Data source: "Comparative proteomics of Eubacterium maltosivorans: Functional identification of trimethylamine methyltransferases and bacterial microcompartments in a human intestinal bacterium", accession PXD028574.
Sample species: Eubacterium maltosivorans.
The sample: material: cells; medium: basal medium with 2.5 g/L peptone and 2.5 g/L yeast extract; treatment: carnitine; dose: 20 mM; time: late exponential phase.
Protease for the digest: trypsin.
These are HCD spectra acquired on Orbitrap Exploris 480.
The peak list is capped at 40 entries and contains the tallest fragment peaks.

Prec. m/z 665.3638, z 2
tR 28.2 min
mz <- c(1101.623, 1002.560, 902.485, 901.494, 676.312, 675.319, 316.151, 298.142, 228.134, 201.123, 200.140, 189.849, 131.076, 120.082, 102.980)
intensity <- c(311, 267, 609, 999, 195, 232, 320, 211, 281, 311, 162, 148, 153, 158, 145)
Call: VTDIPMVNLATR
Certainty: 0.90
Runners-up: -
Theoretical neutral mass: 1328.7122 Da
Precursor error: +0.6 ppm
Cleavages seen: 3 of 11
Source protein: Carbamoyl phosphate synthase large chain (carB, A0A4V1GM06)
Protein's organism: Eubacterium maltosivorans
Residues whose order the peaks leave open: V1-T2, P5-R12
Annotation: NL-CO internal (200.140), b2 (201.123), NL internal (228.134), b3-H2O (298.142), b3 (316.151), y8 (901.494)